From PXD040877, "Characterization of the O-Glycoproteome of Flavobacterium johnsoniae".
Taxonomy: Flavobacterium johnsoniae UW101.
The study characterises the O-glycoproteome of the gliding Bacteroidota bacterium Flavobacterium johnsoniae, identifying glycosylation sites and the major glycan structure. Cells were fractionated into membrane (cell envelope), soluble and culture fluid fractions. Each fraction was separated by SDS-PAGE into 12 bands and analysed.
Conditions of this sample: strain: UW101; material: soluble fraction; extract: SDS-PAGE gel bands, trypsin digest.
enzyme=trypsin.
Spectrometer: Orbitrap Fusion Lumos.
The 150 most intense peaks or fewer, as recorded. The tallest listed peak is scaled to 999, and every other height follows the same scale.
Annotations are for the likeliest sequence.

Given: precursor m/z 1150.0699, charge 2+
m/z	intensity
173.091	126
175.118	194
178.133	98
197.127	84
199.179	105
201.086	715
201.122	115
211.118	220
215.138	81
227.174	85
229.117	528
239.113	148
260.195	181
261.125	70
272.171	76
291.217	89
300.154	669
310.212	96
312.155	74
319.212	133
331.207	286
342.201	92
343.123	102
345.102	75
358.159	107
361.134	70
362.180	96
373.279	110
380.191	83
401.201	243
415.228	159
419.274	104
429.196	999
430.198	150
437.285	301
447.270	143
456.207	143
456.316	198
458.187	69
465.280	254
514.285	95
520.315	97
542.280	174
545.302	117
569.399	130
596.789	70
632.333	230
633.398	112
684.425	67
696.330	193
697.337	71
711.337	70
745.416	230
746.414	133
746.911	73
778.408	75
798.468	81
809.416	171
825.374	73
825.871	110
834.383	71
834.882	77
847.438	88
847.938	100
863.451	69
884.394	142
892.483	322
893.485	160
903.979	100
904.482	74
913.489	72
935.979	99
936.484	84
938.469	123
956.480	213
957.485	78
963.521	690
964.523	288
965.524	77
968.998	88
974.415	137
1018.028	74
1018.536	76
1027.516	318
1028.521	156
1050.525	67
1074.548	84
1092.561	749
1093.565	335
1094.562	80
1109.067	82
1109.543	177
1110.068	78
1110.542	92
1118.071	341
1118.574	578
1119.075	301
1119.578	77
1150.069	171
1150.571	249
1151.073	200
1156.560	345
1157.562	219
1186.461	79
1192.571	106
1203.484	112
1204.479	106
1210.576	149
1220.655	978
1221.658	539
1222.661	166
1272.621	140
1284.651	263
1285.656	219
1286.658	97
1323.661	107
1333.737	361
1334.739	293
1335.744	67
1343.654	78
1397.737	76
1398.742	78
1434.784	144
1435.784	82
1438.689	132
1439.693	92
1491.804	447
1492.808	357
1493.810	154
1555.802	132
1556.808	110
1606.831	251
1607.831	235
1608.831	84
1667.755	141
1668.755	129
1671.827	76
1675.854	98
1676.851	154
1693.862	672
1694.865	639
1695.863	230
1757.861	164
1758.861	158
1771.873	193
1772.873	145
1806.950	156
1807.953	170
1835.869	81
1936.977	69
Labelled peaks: 175.118 y1 +R; 696.330 y6; 809.416 y7 +L; 956.480 y8 +F; 1027.516 y9 +A; 1156.560 y10 +E; 1284.651 y11 +K; 1397.737 y12 +I; 1555.802 y14 +GT; 778.408 y14++; 1757.861 y16 +SD; 935.979 y17++ +I; 201.086 b2 +AE; 300.154 b3 +V; 429.196 b4 +E; 542.280 b5 +I; 1272.621 b12; 1343.654 b13 +A; 545.302 y5-CH4SO; 632.333 y6-CH4SO; 745.416 y7-CH4SO; 892.483 y8-CH4SO; 938.469 y8-H2O; 963.521 y9-CH4SO; 1092.561 y10-CH4SO; 1220.655 y11-CH4SO; 1333.737 y12-CH4SO; 1434.784 y13-CH4SO; 1491.804 y14-CH4SO; 1606.831 y15-CH4SO; 1693.862 y16-CH4SO; 1806.950 y17-CH4SO; 903.979 y17-CH4SO++; 884.394 b9-H2O; 173.091 a2; 401.201 a4; 514.285 a5; 1118.071 parent-CH4SO++; 1150.069 parent++; 342.201 internal VEI; 358.159 internal EVE; 361.134 internal SDGT; 430.198 b4 iso1; 697.337 y6 iso1; 746.414 y7-CH4SO iso1; 893.485 y8-CH4SO iso1; 904.482 y17-CH4SO++ iso1; 936.484 y17++ iso1; 957.485 y8 iso1; 964.523 y9-CH4SO iso1; 965.524 y9-CH4SO iso2; 1028.521 y9 iso1; 1093.565 y10-CH4SO iso1; 1094.562 y10-CH4SO iso2; 1118.574 parent-CH4SO++ iso1; 1119.075 parent-CH4SO++ iso2; 1119.578 parent-CH4SO++ iso3; 1150.571 parent++ iso1; 1151.073 parent++ iso2; 1157.562 y10 iso1; 1221.658 y11-CH4SO iso1; 1222.661 y11-CH4SO iso2; 1285.656 y11 iso1; 1286.658 y11 iso2; 1334.739 y12-CH4SO iso1; 1335.744 y12-CH4SO iso2; 1398.742 y12 iso1; 1435.784 y13-CH4SO iso1; 1492.808 y14-CH4SO iso1; 1493.810 y14-CH4SO iso2; 1556.808 y14 iso1; 1607.831 y15-CH4SO iso1; 1608.831 y15-CH4SO iso2; 1694.865 y16-CH4SO iso1; 1695.863 y16-CH4SO iso2; 1758.861 y16 iso1; 1807.953 y17-CH4SO iso1
Potential peptides:
1. AEVEISDGTIKEAFLSSTM(+15.99)VR	confident
Modifications: oxidation on M19
Formula: C98H163N25O36S
Monoisotopic mass: 2298.1413 Da
Matched intensity: 69%
Neutral mass: 2298.125 Da
Probable co-eluting peptide: IITHPNFNGNTLDNDIM(+15.99)LIK [z=2] - 227.174 b2; 260.195 y2; 373.279 y3; 465.280 b4; 520.315 y4; 633.398 y5